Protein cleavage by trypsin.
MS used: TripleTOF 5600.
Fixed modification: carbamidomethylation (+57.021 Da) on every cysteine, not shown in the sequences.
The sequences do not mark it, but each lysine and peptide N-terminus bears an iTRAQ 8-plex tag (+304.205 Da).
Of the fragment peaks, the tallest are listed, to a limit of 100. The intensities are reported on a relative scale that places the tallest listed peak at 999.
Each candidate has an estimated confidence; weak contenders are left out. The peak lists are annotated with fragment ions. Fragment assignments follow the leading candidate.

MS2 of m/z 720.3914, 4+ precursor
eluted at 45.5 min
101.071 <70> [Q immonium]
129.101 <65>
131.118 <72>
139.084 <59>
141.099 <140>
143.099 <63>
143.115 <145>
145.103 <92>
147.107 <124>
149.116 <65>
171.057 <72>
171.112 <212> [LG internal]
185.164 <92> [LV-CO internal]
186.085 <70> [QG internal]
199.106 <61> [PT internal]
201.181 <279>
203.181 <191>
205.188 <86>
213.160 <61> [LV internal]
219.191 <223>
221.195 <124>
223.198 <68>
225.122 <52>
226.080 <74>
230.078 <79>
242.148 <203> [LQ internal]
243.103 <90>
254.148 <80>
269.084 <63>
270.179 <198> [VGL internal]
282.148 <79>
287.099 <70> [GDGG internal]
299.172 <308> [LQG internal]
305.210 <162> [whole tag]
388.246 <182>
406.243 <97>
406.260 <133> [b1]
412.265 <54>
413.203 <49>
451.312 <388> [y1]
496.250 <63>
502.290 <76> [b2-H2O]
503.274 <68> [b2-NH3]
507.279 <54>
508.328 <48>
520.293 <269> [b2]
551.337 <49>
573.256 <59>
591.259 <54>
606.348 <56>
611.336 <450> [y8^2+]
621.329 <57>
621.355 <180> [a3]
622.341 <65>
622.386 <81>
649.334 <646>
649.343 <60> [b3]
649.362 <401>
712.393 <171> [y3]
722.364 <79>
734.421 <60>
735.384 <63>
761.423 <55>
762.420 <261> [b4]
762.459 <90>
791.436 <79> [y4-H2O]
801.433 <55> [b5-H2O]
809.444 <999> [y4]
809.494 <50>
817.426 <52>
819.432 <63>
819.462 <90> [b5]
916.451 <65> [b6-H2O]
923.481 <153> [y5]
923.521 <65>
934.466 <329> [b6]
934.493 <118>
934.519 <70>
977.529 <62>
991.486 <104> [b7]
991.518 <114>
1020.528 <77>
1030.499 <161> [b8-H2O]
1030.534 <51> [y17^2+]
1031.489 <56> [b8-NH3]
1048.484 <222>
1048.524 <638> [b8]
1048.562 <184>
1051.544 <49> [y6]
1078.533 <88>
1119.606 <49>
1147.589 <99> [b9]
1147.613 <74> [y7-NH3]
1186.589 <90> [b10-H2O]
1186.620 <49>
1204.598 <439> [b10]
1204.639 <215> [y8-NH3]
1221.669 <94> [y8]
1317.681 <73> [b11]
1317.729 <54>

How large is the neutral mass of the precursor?
2877.536 Da, found by subtracting 1.00728 from the m/z and multiplying the difference by 4.

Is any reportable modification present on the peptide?
No, nothing to report.

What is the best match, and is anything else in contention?
TNELGDGGVGLVLQGLQNPTCK (99%)

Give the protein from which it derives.
Ribonuclease inhibitor (Rnh1, Q91VI7), residues 60 to 81.

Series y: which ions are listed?
y1, y3, y4, y5, y6, y8 and y17.

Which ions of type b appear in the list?
b1, b2, b3, b4, b5, b6, b7, b8, b9, b10 and b11.

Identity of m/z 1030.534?
m/z 1030.534 is y17^2+: the last 17 residues (DGGVGLVLQGLQNPTCK), charge 2+.